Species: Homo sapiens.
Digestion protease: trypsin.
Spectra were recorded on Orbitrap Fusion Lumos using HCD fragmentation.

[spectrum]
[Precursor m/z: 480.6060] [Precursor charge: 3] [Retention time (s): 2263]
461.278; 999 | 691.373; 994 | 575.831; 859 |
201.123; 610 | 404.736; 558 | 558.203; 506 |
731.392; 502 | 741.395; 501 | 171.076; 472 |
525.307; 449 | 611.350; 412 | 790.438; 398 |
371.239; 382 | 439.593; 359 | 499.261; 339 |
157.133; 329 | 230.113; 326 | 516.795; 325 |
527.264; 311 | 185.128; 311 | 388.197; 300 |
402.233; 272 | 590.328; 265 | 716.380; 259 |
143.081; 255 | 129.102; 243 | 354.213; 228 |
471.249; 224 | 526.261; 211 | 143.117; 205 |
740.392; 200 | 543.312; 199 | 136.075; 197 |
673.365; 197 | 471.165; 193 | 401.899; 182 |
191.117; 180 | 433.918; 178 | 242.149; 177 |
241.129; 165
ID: (cam)-LATQLTGPVMPVR
Estimated confidence: 35%
Other candidates: other 65%
Neutral mass: 1438.796 Da
Interpreted peaks: 143.117 (a1+), 242.149 (b2+), 354.213 (y3-NH3+), 371.239 (y3+), 471.249 (b4+)